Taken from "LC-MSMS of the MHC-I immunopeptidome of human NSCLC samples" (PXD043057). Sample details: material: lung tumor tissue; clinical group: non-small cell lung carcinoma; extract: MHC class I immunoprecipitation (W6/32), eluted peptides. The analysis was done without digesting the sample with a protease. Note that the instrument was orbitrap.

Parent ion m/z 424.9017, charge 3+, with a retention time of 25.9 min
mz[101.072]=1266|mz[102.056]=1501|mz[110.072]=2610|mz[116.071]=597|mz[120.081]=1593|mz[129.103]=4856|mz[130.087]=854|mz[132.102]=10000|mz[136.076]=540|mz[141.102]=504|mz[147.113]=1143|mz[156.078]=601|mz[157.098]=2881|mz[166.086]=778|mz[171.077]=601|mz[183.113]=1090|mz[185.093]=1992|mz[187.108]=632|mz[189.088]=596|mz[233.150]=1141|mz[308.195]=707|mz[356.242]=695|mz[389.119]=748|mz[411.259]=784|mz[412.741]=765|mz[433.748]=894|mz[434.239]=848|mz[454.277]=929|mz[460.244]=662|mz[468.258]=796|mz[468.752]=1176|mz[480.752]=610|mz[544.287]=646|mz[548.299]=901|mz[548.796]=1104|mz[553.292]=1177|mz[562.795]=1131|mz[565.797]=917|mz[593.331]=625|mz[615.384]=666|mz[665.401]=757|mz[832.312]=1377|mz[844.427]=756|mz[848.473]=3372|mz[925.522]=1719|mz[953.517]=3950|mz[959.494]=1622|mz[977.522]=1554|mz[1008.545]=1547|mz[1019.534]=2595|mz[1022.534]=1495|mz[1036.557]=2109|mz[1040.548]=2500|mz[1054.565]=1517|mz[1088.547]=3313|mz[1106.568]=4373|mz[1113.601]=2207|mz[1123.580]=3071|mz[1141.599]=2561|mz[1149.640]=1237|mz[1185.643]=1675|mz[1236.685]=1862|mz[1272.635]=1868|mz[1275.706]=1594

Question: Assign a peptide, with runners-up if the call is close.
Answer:
#1 SPIRKNQESTL, probability 0.99

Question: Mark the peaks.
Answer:
* 132.102 = y1
* 953.517 = b8
* 1123.580 = b10-H2O
* 157.098 = a2
* 1141.599 = b10
* 1040.548 = b9
* 1113.601 = a10
* 185.093 = b2
* 925.522 = a8
* 102.056 = immonium E
* 1022.534 = b9-H2O
* 101.072 = immonium Q
* 468.752 = b8-NH3++
* 233.150 = y2
* 562.795 = b10-NH3++
* 454.277 = b4
* 468.258 = b8-H2O++
* 412.741 = b7++
* 593.331 = y10++

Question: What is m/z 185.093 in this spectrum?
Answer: Ion: b2. m/z: 185.093. Corresponds to the first 2 residues (SP), charge 1+.

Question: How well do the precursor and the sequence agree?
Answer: The calculated m/z equals 424.9017; accordingly, the error equals -0.1 ppm.

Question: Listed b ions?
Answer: b2, b4, b7, b8, b9 and b10.

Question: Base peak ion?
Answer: m/z 132.102 is assigned as y1, that is, the last residue (L), charge 1+.